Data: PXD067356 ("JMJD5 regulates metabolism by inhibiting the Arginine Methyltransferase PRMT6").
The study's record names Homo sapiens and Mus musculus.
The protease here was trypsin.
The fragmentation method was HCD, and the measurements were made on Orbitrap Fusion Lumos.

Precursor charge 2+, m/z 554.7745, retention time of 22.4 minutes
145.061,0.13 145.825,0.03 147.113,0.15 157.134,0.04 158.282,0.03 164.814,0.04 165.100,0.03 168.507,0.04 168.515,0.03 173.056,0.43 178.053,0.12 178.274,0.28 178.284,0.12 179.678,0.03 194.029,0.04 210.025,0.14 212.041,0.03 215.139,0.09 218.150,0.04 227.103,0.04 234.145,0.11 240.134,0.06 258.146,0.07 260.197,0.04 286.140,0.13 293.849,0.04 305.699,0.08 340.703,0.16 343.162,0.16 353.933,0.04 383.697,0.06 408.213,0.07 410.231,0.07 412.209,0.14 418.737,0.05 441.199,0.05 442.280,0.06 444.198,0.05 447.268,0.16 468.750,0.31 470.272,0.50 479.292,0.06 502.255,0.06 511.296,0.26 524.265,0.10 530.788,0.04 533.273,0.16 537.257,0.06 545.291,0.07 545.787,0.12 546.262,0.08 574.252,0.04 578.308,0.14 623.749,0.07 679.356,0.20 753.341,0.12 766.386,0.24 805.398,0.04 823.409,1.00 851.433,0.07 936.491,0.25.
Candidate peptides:
1. (+43.01)-EIGSTMSGRK (0.90)
Modifications: carbamylation on the N-terminus; Formula: C43H77N15O17S; Calculated monoisotopic mass: 1107.5343 Da; Intensity explained: 49%; Backbone bonds with an ion: 7 of 9
Peak labels: a1 (145.061); y1 (147.113); b1 (173.056); a2 (258.146); b2 (286.140); b3 (343.162); y7^2+ (383.697); y8^2+ (412.209); y4 (447.268); y9^2+ (468.750); prec-NH3^2+ (546.262); y5 (578.308); y6 (679.356); y7 (766.386); y8-H2O (805.398); y8 (823.409); y9 (936.491)